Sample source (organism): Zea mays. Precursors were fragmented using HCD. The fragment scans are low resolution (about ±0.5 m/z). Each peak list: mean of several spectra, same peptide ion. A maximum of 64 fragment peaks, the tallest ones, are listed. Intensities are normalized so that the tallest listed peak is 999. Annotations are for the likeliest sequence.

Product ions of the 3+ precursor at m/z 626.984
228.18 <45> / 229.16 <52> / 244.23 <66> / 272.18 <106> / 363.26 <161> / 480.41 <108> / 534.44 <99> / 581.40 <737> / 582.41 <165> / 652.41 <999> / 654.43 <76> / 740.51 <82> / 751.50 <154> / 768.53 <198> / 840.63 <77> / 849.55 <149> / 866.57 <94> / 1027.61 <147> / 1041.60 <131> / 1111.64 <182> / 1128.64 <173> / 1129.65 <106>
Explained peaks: 244.23 is y2-H2O, 363.26 is y3, 581.40 is y5, 582.41 is y5 M+1, 652.41 is y6, 740.51 is a7, 751.50 is y7, 768.53 is b7, 849.55 is y17-H2O^2+, 1041.60 is b10, 1111.64 is y11, 1128.64 is b11, 1129.65 is b11 M+1
Rank 1: YVVVHGIASDSVASMTSR [0.90]
Mods: none; Calculated monoisotopic mass: 1877.9305 Da; Intensity explained: 80%; Cleavages seen: 6 of 17; Order not fixed by the main ion series: Y1-I7, A8-D10, S14-M15, T16-R18